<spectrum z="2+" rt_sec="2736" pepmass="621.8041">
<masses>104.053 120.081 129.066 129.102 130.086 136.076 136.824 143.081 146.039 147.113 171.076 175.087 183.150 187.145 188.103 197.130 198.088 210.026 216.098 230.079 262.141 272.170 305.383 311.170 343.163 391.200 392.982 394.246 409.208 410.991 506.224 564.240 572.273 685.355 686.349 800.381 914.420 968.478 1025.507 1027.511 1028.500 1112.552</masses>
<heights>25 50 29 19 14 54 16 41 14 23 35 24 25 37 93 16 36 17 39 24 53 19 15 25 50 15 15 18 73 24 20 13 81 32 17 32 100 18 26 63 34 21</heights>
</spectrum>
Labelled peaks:
y1 147.113
y2 262.141
y3 409.208
y4 572.273
y5 685.355
y6 800.381
y7 914.420
y8 1027.511
b2 216.098
y1-H2O 129.102
y1-NH3 130.086
y3-H2O 391.200
b2-H2O 198.088
b3-H2O 311.170
a2 188.103
int. ND 230.079
int. LND 343.163
int. NDIY 506.224
immonium F 120.081
immonium Y 136.076
Peptide candidates:
  NTLNDIYFDK (confidence 0.99)
Modified residues: none; Intensity explained: 64%; Bonds covered: 8 of 9; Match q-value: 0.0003; Neutral mass: 1241.594 Da; Residues the ladder does not order: N1-T2

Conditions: Protein digestion was performed with trypsin. The fragmentation method was HCD, and the measurements were made on Q Exactive.